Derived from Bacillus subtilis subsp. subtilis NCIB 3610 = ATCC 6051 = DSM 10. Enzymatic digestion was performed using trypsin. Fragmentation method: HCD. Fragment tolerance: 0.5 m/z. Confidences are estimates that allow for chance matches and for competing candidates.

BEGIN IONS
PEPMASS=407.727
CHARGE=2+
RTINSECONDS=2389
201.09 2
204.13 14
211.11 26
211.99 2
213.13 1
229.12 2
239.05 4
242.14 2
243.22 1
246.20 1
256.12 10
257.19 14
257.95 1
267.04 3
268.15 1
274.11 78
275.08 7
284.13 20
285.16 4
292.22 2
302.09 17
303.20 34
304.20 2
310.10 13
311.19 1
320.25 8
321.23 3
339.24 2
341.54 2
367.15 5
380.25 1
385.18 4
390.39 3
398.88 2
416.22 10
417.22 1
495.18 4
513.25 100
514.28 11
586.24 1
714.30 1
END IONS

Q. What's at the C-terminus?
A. Lysine, K.

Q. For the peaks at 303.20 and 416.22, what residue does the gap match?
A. The distance between the peaks is 113.02, which fits the residue mass of leucine or isoleucine (L/I), 113.08.

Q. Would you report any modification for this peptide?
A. No.

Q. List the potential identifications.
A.
1. DWPLVGK | 0.99

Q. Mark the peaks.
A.
y2: 204.13
y5 2+: 257.19
a2: 274.11
b2-H2O: 284.13
b2: 302.09
y3: 303.20
precursor-H2O 2+: 398.88
y4: 416.22
y4 isotope: 417.22
y5: 513.25
y5 isotope: 514.28

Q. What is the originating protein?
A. Homoserine kinase (thrB, P04948), residues 212 to 218.

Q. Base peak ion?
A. Assignment for m/z 513.25: y5, i.e. the last 5 residues (PLVGK), charge 1+.

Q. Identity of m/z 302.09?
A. For m/z 302.09, the assignment is b2: the first 2 residues (DW), charge 1+.